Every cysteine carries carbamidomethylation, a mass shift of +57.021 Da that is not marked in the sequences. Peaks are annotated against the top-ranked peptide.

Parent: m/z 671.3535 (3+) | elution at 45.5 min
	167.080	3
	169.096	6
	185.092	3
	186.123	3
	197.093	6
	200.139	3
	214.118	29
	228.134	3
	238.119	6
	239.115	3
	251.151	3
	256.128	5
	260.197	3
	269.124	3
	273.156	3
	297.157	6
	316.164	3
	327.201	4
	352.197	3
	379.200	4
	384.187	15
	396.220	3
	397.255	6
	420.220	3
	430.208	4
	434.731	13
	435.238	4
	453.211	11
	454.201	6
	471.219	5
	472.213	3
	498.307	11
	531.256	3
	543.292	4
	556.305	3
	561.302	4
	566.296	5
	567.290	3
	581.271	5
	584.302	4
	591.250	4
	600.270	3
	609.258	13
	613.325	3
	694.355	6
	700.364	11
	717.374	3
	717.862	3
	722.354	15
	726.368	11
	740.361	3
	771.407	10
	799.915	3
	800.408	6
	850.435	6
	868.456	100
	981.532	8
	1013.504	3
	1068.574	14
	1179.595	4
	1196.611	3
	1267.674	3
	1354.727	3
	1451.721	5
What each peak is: 167.080 = int PS-H2O | 169.096 = int PA | 185.092 = int PS | 186.123 = a2 | 197.093 = b2-NH3 | 200.139 = int NL-CO | 214.118 = b2 | 228.134 = int NL | 238.119 = int PSA-H2O | 239.115 = int TH | 251.151 = int HL | 256.128 = int PSA | 260.197 = y2 | 327.201 = b3 | 352.197 = int THL | 384.187 = int PSAQ | 396.220 = b4-H2O | 397.255 = y3 | 434.731 = y8(2+) | 471.219 = int PSAQS | 498.307 = y4 | 543.292 = b5-H2O | 561.302 = b5 | 584.302 = int PSAQSL | 609.258 = int PASDTH | 613.325 = y5 | 700.364 = y6 | 717.374 = y14-H2O(2+) | 717.862 = y14-NH3(2+) | 726.368 = y14(2+) | 771.407 = y7 | 799.915 = y15(2+) | 850.435 = y8-H2O | 868.456 = y8 | 981.532 = y9 | 1013.504 = b10-H2O | 1068.574 = y10 | 1179.595 = y11-NH3 | 1196.611 = y11 | 1267.674 = y12 | 1451.721 = y14
Shortlist:
1. VNLSFPSAQSLPASDTHLK - 99%
Formula: C89H142N24O29; Monoisotopic mass: 2011.0375 Da; Mass error: +0.6 ppm; Share of listed intensity explained: 76%; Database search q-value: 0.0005; From protein: Pregnancy zone protein (Pzp, Q61838); Order taken from the database: V1-N2, P6-S7, L18-K19

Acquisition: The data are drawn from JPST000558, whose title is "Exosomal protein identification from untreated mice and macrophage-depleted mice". The sample was sourced from Mus musculus. The study asks which proteins on plasma-derived exosomes may relate to exosome clearance, which is delayed in mice lacking macrophages. Exosomes from the plasma of macrophage-depleted mice and of untreated control mice were compared by proteomics, with three samples per group. Experimental condition: material: plasma-derived exosomes; treatment: macrophage depletion. Digestion was done with trypsin. The instrument was Q Exactive.